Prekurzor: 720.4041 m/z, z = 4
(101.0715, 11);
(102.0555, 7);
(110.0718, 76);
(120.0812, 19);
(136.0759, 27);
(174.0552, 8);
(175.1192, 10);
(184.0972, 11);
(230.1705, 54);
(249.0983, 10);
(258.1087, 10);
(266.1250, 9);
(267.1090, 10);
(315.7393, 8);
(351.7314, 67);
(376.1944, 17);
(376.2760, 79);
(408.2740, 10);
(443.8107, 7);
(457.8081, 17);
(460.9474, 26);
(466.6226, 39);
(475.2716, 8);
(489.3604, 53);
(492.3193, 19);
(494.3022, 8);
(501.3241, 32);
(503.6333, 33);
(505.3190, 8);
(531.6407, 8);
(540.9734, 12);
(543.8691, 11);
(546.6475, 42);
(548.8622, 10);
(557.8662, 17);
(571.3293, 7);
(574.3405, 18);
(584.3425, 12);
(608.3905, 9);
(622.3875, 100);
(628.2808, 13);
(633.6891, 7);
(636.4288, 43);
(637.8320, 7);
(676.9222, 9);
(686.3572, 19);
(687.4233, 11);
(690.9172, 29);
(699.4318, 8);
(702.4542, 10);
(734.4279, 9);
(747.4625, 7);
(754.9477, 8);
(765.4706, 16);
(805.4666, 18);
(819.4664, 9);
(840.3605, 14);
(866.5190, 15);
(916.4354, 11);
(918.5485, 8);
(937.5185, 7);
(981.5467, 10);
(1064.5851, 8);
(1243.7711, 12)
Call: [TMT6plex]-K[TMT6plex]DLVSIEHQELM[Oxidation]DTEFLK[TMT6plex], 99%
PTMs: a TMT 6/10/11-plex tag on the N-terminus, a TMT 6/10/11-plex tag on K1, oxidation on M12 and a TMT 6/10/11-plex tag on K18
Formula: C120[13C]12H215N26[15N]3O39S
Intensity explained: 71%
Backbone bonds with an ion: 16 of 17
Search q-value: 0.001
Protein: Interferon-induced very large GTPase 1 (Gvin1, Q80SU7)
Position in protein: 2233-2250
Stretches of unproven order: K1-D2
Fragment ions:
y1+ 376.2760
y2+ 489.3604
y3+ 636.4288
y4+ 765.4706
y5+ 866.5190
y6+ 981.5467
b2+ 702.4542
b2++ 351.7314
b3++ 408.2740
b4++ 457.8081
b5++ 501.3241
b6++ 557.8662
b7+ 1243.7711
b7++ 622.3875
b8++ 690.9172
b8+++ 460.9474
b9++ 754.9477
b9+++ 503.6333
b10++ 819.4664
b10+++ 546.6475
b11+++ 584.3425
y4-H2O+ 747.4625
y7-CH4SO+ 1064.5851
b5-H2O++ 492.3193
b6-H2O++ 548.8622
internal-EH-H2O 249.0983
internal-QE 258.1087
internal-HQ 266.1250
internal-EH 267.1090
Imm-Q 101.0715
Imm-E 102.0555
Imm-H 110.0718
Imm-F 120.0812
tag ion 230.1705

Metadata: Sample origin: Mus musculus. Sample details: strain: C57BL/6 background; material: tibialis anterior muscle; health: mixed: healthy and Duchenne muscular dystrophy models; time: 16 weeks of age; multiplexed genotypes: wild type, mdx, mdx52 (3 mice each); fraction: IEF fraction 49. The protease here was trypsin. Data were collected with HCD fragmentation on Q Exactive.